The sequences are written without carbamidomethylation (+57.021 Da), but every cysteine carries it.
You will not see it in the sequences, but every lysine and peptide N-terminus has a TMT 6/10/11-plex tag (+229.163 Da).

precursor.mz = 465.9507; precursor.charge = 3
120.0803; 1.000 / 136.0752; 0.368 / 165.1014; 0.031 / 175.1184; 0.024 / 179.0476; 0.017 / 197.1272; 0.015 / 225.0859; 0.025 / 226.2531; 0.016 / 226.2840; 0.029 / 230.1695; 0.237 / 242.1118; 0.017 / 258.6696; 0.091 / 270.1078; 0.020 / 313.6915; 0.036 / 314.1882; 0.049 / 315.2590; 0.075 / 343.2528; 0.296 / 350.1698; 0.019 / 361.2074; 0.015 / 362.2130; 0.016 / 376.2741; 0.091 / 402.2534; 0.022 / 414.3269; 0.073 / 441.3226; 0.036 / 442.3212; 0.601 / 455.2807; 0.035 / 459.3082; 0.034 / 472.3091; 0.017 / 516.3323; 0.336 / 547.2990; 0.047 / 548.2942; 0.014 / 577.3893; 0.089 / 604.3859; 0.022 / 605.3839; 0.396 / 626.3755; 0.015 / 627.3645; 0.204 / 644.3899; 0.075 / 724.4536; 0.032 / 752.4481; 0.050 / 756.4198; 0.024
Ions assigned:
- 376.2741: y1 +K
- 459.3082: y2 +T[Dehydrated]
- 516.3323: y3 +G
- 258.6696: y3++
- 644.3899: y4 +Q
- 343.2528: b1 +L
- 442.3212: b2 +V
- 605.3839: b3 +Y
- 752.4481: b4 +F
- 626.3755: y4-H2O
- 627.3645: y4-NH3
- 313.6915: y4-H2O++
- 314.1882: y4-NH3++
- 315.2590: a1
- 414.3269: a2
- 577.3893: a3
- 724.4536: a4
- 120.0803: immonium F
- 136.0752: immonium Y
- 230.1695: intact tag
What it could be:
1. LVYFQGT[Dehydrated]K | 0.90
Modified residues: dehydration on T7
Theoretical neutral mass: 1394.8328 Da
Error: -1.8 ppm
Matched intensity: 90%
Source protein: Dipeptidyl peptidase 9 (DPP9, Q86TI2)
Species: Homo sapiens
Neutral mass: 1394.830 Da
Order not shown by the fragments: none

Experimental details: Sampled organism(s): Homo sapiens. Sample conditions: strain: SaOS-2; material: osteosarcoma cells; tmt mix: MST4 overexpression and empty vector control, three replicates each. Digested with trypsin. How were the spectra acquired? On Orbitrap Fusion, using HCD.